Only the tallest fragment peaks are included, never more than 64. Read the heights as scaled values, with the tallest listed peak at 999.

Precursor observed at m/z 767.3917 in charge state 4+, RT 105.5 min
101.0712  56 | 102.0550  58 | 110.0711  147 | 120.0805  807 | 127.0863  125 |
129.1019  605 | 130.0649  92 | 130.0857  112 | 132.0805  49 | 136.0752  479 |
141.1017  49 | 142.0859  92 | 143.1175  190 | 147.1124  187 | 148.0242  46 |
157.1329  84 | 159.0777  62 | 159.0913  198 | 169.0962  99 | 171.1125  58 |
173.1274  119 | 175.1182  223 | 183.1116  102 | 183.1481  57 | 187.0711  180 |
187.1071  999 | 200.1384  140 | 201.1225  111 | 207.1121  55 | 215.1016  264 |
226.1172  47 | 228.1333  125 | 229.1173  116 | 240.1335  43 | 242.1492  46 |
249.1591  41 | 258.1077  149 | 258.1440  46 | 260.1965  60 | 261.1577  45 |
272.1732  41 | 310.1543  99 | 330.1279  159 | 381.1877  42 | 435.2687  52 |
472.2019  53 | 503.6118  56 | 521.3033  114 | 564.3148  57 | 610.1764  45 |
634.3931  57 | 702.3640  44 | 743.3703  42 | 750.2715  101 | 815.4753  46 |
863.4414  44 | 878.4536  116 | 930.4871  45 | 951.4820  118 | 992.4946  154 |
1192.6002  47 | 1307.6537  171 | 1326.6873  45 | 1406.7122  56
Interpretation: DVDAAYLN[Deamidated]KVELEAKVDSLNDEINFLK
Conf.: 65%
Other contenders: DVDAAYLNKVELEAKVDSLNDEINFLK via the M+1 peak (15%)
Peak identities for the leading candidate:
101.0712  56 <none> | 102.0550  58 <imm E> | 110.0711  147 <none> | 120.0805  807 <imm F> | 127.0863  125 <none> |
129.1019  605 <y1-H2O+> | 130.0649  92 <none> | 130.0857  112 <y1-NH3+> | 132.0805  49 <none> | 136.0752  479 <imm Y> |
141.1017  49 <none> | 142.0859  92 <none> | 143.1175  190 <none> | 147.1124  187 <y1+> | 148.0242  46 <none> |
157.1329  84 <none> | 159.0777  62 <DA-CO internal> | 159.0913  198 <none> | 169.0962  99 <none> | 171.1125  58 <none> |
173.1274  119 <SL-CO internal> | 175.1182  223 <none> | 183.1116  102 <SL-H2O internal> | 183.1481  57 <none> | 187.0711  180 <DA internal> |
187.1071  999 <a2+> | 200.1384  140 <AK internal> | 201.1225  111 <SL internal> | 207.1121  55 <none> | 215.1016  264 <b2+> |
226.1172  47 <none> | 228.1333  125 <LN internal> | 229.1173  116 <LN[Deamidated] internal> | 240.1335  43 <none> | 242.1492  46 <none> |
249.1591  41 <none> | 258.1077  149 <DAA internal> | 258.1440  46 <none> | 260.1965  60 <y2+> | 261.1577  45 <y4++> |
272.1732  41 <none> | 310.1543  99 <none> | 330.1279  159 <b3+> | 381.1877  42 <none> | 435.2687  52 <none> |
472.2019  53 <b5+> | 503.6118  56 <none> | 521.3033  114 <y4+> | 564.3148  57 <none> | 610.1764  45 <none> |
634.3931  57 <y5+> | 702.3640  44 <none> | 743.3703  42 <none> | 750.2715  101 <none> | 815.4753  46 <none> |
863.4414  44 <none> | 878.4536  116 <y7+> | 930.4871  45 <none> | 951.4820  118 <y25+++> | 992.4946  154 <y8+> |
1192.6002  47 <y10+> | 1307.6537  171 <y11+> | 1326.6873  45 <none> | 1406.7122  56 <y12+>

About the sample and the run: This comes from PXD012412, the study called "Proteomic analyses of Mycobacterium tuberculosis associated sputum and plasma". The study's record names Mycobacterium tuberculosis and Homo sapiens. Sample details: extract: FASP tryptic digest. Proteins were subjected to digestion with trypsin. The instrument in this experiment was Q Exactive; ions were fragmented by HCD.